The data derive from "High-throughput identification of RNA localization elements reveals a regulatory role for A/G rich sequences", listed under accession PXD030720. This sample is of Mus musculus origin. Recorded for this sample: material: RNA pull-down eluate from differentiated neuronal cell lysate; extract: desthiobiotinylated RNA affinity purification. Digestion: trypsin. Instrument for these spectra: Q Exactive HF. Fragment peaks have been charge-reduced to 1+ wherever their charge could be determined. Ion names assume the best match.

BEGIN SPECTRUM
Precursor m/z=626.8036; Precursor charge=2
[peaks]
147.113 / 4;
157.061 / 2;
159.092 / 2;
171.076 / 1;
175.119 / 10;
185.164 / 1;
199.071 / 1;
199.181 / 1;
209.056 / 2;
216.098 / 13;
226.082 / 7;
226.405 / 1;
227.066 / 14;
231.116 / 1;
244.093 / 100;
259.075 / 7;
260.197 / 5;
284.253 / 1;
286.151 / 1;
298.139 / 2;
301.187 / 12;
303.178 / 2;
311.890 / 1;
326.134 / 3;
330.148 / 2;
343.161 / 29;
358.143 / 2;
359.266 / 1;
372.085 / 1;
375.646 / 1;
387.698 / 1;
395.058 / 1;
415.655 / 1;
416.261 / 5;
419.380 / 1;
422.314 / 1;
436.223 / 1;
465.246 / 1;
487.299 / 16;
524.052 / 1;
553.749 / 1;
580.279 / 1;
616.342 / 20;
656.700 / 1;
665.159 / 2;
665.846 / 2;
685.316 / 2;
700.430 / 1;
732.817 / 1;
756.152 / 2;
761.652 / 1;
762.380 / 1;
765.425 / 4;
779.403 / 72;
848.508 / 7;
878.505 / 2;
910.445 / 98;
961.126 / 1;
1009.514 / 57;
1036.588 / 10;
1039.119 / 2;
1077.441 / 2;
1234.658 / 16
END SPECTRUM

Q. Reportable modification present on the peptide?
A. Negative.

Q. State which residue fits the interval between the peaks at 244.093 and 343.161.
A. The step is 99.068; valine (V) has residue mass 99.068 and matches it.

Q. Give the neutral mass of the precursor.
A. Evaluating 2 × (m/z − 1.00728) gives 1251.593 Da.

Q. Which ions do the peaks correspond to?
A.
175.119: y(1)
216.098: a(2)
226.082: b(2)-H2O
227.066: b(2)-NH3
231.116: int VM
244.093: b(2)
286.151: y(2)-NH3
303.178: y(2)
326.134: b(3)-NH3
343.161: b(3)
416.261: y(3)
487.299: y(4)
616.342: y(5)
762.380: y(6)-NH3
779.403: y(6)
910.445: y(7)
1009.514: y(8)

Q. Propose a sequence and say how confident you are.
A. DQVMYEALQR (99%)

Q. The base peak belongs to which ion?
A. m/z 244.093 is identified as b(2), representing the first 2 residues (DQ), charge 1+.